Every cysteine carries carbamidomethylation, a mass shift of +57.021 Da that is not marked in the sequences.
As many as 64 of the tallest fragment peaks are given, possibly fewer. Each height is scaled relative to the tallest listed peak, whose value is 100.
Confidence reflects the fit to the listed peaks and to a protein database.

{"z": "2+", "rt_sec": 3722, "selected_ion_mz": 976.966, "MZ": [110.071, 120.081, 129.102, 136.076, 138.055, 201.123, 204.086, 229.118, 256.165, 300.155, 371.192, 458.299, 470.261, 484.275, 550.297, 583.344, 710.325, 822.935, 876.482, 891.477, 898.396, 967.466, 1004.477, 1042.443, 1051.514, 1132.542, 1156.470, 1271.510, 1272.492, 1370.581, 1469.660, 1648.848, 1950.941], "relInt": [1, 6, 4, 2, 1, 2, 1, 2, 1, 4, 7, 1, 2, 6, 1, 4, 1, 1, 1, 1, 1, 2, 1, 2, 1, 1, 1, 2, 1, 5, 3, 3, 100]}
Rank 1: DIAALVVDNGSGMCKAGFAG [0.99]
PTMs: only the fixed ones
Formula: C82H133N23O28S2
Monoisotopic mass: 1951.9132 Da
Cleavages seen: 10 of 19
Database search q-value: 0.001
Organism: Mus musculus
Neutral mass: 1951.917 Da
Peak labels: 120.081 imm(F) | 201.123 a2+ | 229.118 b2+ | 256.165 internal IAA | 300.155 b3+ | 371.192 b4+ | 484.275 b5+ | 550.297 y6+ | 583.344 b6+ | 710.325 y7+ | 898.396 y9+ | 1042.443 y11+ | 1271.510 y13+ | 1370.581 y14+ | 1469.660 y15+

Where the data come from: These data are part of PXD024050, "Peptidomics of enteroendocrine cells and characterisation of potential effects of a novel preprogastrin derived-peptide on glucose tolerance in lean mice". Source organism: Mus musculus. Sample preparation did not include digestion with a protease. The instrument was Q Exactive.